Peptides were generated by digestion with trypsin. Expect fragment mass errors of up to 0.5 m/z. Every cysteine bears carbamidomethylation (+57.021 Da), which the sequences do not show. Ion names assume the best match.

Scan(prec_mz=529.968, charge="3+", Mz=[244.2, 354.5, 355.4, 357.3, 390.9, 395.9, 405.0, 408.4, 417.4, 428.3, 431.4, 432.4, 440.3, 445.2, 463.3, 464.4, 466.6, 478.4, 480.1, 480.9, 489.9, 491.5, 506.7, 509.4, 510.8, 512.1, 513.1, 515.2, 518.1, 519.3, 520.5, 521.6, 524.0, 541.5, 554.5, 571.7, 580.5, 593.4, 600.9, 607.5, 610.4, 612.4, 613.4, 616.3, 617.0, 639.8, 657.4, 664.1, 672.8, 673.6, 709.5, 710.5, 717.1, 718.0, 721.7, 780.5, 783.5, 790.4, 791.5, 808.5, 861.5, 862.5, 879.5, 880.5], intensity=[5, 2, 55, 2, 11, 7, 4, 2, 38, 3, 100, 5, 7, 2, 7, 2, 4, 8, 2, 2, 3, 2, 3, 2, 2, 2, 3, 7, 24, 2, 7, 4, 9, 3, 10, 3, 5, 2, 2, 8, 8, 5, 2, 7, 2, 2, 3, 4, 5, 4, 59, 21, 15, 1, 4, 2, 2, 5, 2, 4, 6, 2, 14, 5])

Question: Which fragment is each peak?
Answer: y2 +PK (244.2), y4 +AI (428.3), y5 +L (541.5), y6 +A (612.4), y7 +P (709.5), y7++ (355.4), y8 +A (780.5), y8++ (390.9), y10++ +PT (489.9), b4 (463.3), b5 +F (610.4), b7 +PT (808.5), b8 +A (879.5), b8++ (440.3), y11-H2O++ (554.5), y14-H2O++ (717.1), b8-H2O (861.5), b8-H2O++ (431.4), p-H2O+++ (524.0), b4 isotope (464.4), y6 isotope (613.4), y7 isotope (710.5), b8-H2O isotope (862.5), b8 isotope (880.5)

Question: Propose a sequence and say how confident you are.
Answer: HPIDFPTAPALAIPK (confidence 0.99)

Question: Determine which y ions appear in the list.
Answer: y2, y4, y5, y6, y7, y8 and y10.

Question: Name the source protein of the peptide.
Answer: acetyl-CoA C-acetyltransferase (CGI_10008443, K1QD23), residues 316 to 330; number of other genes with the same peptide: 5.

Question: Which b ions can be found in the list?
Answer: b4, b5, b7 and b8.